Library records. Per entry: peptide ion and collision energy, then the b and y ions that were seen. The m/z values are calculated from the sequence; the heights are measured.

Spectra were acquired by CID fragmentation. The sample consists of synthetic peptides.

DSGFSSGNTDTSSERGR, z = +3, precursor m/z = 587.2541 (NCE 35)
> 175.119 13 [y_1+]
> 194.624 4 [y_3++]
> 203.066 39 [b_2+]
> 232.140 4 [y_2+]
> 259.146 2 [y_4++]
> 260.088 51 [b_3+]
> 302.662 1 [y_5++]
> 346.178 2 [y_6++]
> 388.242 6 [y_3+]
> 396.702 55 [y_7++]
> 407.156 154 [b_4+]
> 454.215 10 [y_8++]
> 494.188 58 [b_5+]
> 504.739 15 [y_9++]
> 517.284 5 [y_4+]
> 561.760 33 [y_10++]
> 581.220 43 [b_6+]
> 590.271 18 [y_11++]
> 604.316 1 [y_5+]
> 633.787 276 [y_12++]
> 638.242 4 [b_7+]
> 677.303 1000 [y_13++]
> 691.348 1 [y_6+]
> 750.837 230 [y_14++]
> 752.285 24 [b_8+]
> 779.348 662 [y_15++]
> 792.396 6 [y_7+]
> 793.322 4 [b_16++]
> 822.864 2 [y_16++]
> 853.332 1 [b_9+]
> 907.423 1 [y_8+]
> 968.359 3 [b_10+]
> 1122.513 1 [y_10+]

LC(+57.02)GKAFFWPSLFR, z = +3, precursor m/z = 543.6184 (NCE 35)
> 161.597 1 [y_2++]
> 175.119 14 [y_1+]
> 218.139 2 [y_3++]
> 230.123 2 [b_4++]
> 274.122 70 [b_2+]
> 310.182 443 [y_5++]
> 322.187 32 [y_2+]
> 331.143 6 [b_3+]
> 339.176 9 [b_6++]
> 403.221 105 [y_6++]
> 412.710 37 [b_7++]
> 435.271 68 [y_3+]
> 459.238 48 [b_4+]
> 476.756 16 [y_7++]
> 505.749 427 [b_8++]
> 522.303 211 [y_4+]
> 530.276 20 [b_5+]
> 550.290 3 [y_8++]
> 554.276 44 [b_9++]
> 585.808 8 [y_9++]
> 597.792 18 [b_10++]
> 619.356 1000 [y_5+]
> 649.856 10 [y_10++]
> 654.334 16 [b_11++]
> 677.344 47 [b_6+]
> 678.367 396 [y_11++]
> 727.868 13 [b_12++]
> 758.382 122 [y_12++]
> 805.436 47 [y_6+]
> 824.412 173 [b_7+]
> 952.504 6 [y_7+]
> 1010.492 193 [b_8+]
> 1099.572 1 [y_8+]
> 1107.544 1 [b_9+]
> 1170.609 2 [y_9+]
> 1194.576 1 [b_10+]

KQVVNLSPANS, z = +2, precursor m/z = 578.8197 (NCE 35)
> 220.093 54 [y_2+]
> 257.161 9 [b_2+]
> 285.174 3 [b_5++]
> 291.130 7 [y_3+]
> 341.716 1 [b_6++]
> 356.229 57 [b_3+]
> 385.232 1 [b_7++]
> 388.183 699 [y_4+]
> 433.758 18 [b_8++]
> 455.298 223 [b_4+]
> 469.277 34 [b_9++]
> 475.215 446 [y_5+]
> 526.298 655 [b_10++]
> 569.341 527 [b_5+]
> 588.299 29 [y_6+]
> 682.425 488 [b_6+]
> 702.342 169 [y_7+]
> 769.457 1000 [b_7+]
> 801.410 60 [y_8+]
> 866.509 10 [b_8+]
> 900.479 25 [y_9+]
> 937.547 177 [b_9+]
> 1028.537 11 [y_10+]
> 1051.589 5 [b_10+]

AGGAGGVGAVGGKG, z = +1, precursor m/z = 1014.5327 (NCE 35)
> 314.146 76 [b_5+]
> 318.177 78 [y_4+]
> 371.167 58 [b_6+]
> 417.246 283 [y_5+]
> 470.236 285 [b_7+]
> 488.283 200 [y_6+]
> 527.257 135 [b_8+]
> 545.304 1000 [y_7+]
> 598.294 378 [b_9+]
> 644.373 242 [y_8+]
> 697.363 639 [b_10+]
> 701.394 347 [y_9+]
> 754.384 207 [b_11+]
> 758.416 695 [y_10+]
> 811.406 288 [b_12+]
> 829.453 228 [y_11+]
> 886.474 685 [y_12+]
> 939.501 901 [b_13+]
> 943.496 160 [y_13+]